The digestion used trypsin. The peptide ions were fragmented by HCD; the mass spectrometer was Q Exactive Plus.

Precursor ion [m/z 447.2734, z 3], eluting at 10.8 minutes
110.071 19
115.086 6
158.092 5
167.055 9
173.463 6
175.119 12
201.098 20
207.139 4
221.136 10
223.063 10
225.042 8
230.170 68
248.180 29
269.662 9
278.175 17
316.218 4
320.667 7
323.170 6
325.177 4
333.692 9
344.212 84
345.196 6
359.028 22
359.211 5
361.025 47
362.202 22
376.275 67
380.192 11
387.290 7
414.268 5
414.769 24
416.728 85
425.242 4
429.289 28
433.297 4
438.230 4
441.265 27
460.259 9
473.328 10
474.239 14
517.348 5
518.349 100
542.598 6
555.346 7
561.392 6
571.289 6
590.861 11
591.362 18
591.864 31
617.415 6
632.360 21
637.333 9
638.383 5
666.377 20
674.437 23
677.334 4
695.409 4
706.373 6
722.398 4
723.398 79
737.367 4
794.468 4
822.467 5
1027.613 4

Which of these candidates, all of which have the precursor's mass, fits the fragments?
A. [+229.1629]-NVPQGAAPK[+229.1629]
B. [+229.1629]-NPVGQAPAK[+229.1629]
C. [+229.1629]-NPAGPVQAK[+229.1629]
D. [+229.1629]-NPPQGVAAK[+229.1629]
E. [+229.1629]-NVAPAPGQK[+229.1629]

(D)

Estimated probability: 0.99
Fragment matches:
tag ion	230.170
a1	316.218
int. PPQ	323.170
b1	344.212
y1	376.275
int. PPQG	380.192
b2	441.265
y3	518.349
y4	617.415
a4	638.383
b4	666.377
y5	674.437
b5-NH3	706.373
b5	723.398
a6	794.468
b6	822.467